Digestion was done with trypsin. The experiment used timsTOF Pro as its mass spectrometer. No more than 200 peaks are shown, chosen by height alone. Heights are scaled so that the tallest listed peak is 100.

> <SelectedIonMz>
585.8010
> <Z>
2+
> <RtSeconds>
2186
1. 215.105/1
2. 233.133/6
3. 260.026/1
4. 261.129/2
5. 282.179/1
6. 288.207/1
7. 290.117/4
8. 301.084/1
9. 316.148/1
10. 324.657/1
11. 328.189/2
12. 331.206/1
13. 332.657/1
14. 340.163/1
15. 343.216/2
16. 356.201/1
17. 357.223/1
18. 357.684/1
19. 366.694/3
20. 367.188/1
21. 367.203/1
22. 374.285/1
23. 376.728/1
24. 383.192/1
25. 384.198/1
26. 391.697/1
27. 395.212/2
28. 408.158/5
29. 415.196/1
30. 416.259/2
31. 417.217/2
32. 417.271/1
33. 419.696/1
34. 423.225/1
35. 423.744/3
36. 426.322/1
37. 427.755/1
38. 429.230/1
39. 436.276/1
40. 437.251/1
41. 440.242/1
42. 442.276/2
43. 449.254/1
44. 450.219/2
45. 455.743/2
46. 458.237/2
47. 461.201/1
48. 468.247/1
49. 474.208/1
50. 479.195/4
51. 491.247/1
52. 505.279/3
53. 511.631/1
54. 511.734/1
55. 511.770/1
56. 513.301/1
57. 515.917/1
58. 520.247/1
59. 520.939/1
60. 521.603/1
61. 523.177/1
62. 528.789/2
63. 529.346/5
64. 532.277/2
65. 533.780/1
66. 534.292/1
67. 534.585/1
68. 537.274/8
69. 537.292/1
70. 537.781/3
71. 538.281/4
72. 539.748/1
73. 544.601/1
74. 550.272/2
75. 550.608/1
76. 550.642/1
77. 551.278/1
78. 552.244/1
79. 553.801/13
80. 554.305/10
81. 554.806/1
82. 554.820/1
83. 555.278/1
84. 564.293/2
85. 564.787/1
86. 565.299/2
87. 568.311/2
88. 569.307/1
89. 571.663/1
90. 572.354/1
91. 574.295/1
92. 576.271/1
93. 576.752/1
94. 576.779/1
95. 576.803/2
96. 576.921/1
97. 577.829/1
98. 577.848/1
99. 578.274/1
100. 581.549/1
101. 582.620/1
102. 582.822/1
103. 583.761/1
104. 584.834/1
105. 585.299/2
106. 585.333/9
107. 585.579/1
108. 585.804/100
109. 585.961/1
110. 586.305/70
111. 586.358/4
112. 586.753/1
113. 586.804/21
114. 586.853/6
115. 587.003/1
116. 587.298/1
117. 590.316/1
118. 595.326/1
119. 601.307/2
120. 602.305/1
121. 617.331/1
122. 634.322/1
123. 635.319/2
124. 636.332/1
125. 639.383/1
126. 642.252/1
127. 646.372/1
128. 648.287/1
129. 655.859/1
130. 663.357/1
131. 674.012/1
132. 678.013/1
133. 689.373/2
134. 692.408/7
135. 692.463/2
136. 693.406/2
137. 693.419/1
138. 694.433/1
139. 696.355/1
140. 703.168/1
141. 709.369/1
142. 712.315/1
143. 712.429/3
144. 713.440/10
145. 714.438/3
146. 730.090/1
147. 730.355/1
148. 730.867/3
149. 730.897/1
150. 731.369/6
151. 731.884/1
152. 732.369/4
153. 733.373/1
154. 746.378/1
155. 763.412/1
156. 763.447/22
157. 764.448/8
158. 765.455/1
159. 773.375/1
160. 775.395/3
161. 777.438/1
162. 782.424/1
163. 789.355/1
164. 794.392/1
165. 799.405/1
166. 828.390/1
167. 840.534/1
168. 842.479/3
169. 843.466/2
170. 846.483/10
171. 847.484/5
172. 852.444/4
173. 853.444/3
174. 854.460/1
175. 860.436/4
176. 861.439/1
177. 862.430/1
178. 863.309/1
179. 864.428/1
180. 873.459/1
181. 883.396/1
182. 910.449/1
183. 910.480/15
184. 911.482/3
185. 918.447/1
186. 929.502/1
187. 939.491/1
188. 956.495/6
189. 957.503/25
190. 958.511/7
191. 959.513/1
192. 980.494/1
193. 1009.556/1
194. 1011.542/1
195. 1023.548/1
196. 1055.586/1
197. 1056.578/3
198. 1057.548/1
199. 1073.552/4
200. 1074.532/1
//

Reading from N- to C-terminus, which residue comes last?
It is arginine (R).

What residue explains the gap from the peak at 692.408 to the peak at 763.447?
For a gap of 71.039, the match is alanine (A), with residue mass 71.037.

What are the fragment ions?
ion	m/z
y3	416.26
y4	529.35
y5	692.41
y6	763.45
y7	910.48
y7++	455.74
y8	1073.55
y8++	537.27
b3	408.16
b4	479.20
b5	642.25
b7	883.40
y7-CH4SO	846.48
y7-CH4SO++	423.74
y8-CH4SO++	505.28
b4-CH4SO	415.20
precursor-CH4SO++	553.80
precursor-H2O++	576.80
precursor++	585.80
precursor-CH4SO++ M+1	554.31
precursor-CH4SO++ M+2	554.81
precursor++ M+1	586.31
precursor++ M+2	586.80
y5 M+1	693.41
y6 M+1	764.45
y6 M+2	765.46
y7-CH4SO M+1	847.48
y7 M+1	911.48

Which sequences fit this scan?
{"PYM[Oxidation]AYIQIR": "99%"}